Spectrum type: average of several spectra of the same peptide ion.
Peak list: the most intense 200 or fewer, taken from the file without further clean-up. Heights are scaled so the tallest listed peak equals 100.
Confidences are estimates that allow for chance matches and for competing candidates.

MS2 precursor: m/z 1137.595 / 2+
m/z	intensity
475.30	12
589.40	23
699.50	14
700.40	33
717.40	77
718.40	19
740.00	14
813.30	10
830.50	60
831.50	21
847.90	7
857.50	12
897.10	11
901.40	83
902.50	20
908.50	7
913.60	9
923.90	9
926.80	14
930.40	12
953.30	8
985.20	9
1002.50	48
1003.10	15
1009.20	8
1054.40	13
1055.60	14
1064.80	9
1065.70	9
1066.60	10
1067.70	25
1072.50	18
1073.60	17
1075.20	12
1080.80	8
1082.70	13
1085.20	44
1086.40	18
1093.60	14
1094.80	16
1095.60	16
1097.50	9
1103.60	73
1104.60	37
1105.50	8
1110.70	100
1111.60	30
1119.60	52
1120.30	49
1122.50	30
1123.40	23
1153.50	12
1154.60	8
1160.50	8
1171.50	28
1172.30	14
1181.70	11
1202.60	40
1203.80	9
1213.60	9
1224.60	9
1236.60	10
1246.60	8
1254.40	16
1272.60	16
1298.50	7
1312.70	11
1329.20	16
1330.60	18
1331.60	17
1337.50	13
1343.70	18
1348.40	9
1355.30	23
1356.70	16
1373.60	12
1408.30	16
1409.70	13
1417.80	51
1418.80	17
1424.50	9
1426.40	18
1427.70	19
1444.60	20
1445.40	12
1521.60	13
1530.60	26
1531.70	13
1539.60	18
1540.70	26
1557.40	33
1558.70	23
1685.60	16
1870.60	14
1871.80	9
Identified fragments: y(4) (475.30) | y(5) (589.40) | y(6) (717.40) | y(7) (830.50) | y(8) (901.40) | y(9) (1002.50) | y(10) (1103.60) | y(11) (1202.60) | y(12) (1330.60) | y(13) (1417.80) | y(14) (1530.60) | b(8) (857.50) | b(10) (1072.50) | b(11) (1171.50) | b(12) (1272.60) | b(13) (1373.60) | b(14) (1444.60) | y(7)-NH3 (813.30) | y(12)-H2O (1312.70) | b(10)-NH3 (1055.60) | b(11)-H2O (1153.50) | b(13)-NH3 (1356.70) | b(14)-NH3 (1427.70) | b(15)-NH3 (1540.70) | y(13)-H2O++ or y(6)-NH3 (700.40) | y(6) isotope (718.40) | y(7) isotope (831.50) | y(8) isotope (902.50) | y(10) isotope (1104.60) | b(11) isotope (1172.30) | y(12) isotope (1331.60) | y(13) isotope (1418.80) | b(14) isotope (1445.40) | y(14) isotope (1531.70)
Peptide call: VSLEESVLSQVTTAIQNAQEK
ID confidence: 0.99
Molecular formula: C96H164N26O37 | Theoretical neutral mass: 2273.1751 Da | Matched intensity: 48% | Backbone bonds with an ion: 11 of 20 | From protein: Flagellar hook-associated protein 3 (flgL, P29744) | Species: Escherichia coli

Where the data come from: Organism: Escherichia coli. Fragment ions were generated by CID. Fragment m/z values are accurate only to about 0.5.